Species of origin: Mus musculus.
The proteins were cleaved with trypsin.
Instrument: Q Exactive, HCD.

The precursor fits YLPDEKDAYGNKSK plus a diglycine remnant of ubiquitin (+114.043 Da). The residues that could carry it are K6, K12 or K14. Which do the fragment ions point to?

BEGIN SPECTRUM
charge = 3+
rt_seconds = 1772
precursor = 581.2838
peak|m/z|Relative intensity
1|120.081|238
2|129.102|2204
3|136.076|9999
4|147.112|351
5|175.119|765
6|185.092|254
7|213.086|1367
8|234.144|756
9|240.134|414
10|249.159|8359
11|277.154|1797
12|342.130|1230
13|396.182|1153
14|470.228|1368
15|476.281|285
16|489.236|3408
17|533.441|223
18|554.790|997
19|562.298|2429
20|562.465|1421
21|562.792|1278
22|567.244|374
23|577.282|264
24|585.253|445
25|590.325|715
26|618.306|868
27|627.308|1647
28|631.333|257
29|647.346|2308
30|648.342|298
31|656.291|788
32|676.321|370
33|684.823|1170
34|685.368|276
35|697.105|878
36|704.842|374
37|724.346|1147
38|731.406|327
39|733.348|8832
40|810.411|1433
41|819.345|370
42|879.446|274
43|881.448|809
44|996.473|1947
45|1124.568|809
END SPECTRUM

The modification is on K12: YLPDEKDAYGNK(gg)SK. K12 fits y1 at 147.112 and y2 at 234.144; the alternative, K14, fails to. The observation of y5 at 647.346, y6 at 810.411 and y8 at 996.473 is consistent with K12 and inconsistent with K6.

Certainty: firm
What each peak is: {"y1-H2O": 129.102, "imm. Y": 136.076, "y1": 147.112, "internal PD-CO": 185.092, "internal PD": 213.086, "y2": 234.144, "a2": 249.159, "b2": 277.154, "internal PDE": 342.130, "y3": 476.281, "b4": 489.236, "y9++": 562.792, "internal PDEKD": 585.253, "y4": 590.325, "y10-H2O++": 618.306, "y10++": 627.308, "y5": 647.346, "internal PDEKDA": 656.291, "y11++": 684.823, "y12-H2O++": 724.346, "y12++": 733.348, "y6": 810.411, "y7": 881.448, "y8": 996.473, "y9": 1124.568}